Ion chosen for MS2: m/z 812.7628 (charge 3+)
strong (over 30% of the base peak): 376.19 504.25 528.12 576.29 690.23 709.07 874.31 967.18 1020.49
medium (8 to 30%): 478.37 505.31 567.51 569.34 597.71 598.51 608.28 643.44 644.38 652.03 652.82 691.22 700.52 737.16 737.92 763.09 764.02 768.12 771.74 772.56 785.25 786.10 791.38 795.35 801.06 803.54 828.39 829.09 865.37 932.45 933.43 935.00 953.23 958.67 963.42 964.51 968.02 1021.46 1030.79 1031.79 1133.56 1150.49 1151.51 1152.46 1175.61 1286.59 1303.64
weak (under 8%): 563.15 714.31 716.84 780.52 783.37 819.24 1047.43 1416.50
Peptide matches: {"(+229.16)-TMGSNVLDQQLGC(+57.02)LWQK(+229.16)": "near certain, 99%"}
Calculated mass: 2435.2707 Da
Error: -1.7 ppm
Share of listed intensity explained: 50%
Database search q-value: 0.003
Neutral mass: 2435.267 Da
Termini: one end was not made by the enzyme
Order not shown by the fragments: T1-V6
Marked peaks: 376.19 is y1; 504.25 is y2; 505.31 is y2 isotope; 643.44 is b10-H2O^2; 690.23 is y3; 691.22 is y3 isotope; 709.07 is b11^2; 791.38 is a6; 803.54 is y4; 819.24 is b6; 874.31 is b14^2; 932.45 is b7; 933.43 is b7 isotope; 963.42 is y5; 967.18 is b15^2; 1020.49 is y6; 1021.46 is y6 isotope; 1047.43 is b8; 1133.56 is y7; 1175.61 is b9; 1286.59 is b10-NH3; 1303.64 is b10; 1416.50 is b11

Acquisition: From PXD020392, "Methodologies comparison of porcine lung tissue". Taxon: Sus scrofa domesticus. The peptides result from digestion with trypsin. Spectra from Orbitrap Fusion Lumos, fragmentation method CID. The fragment scans are low resolution (about ±0.5 m/z).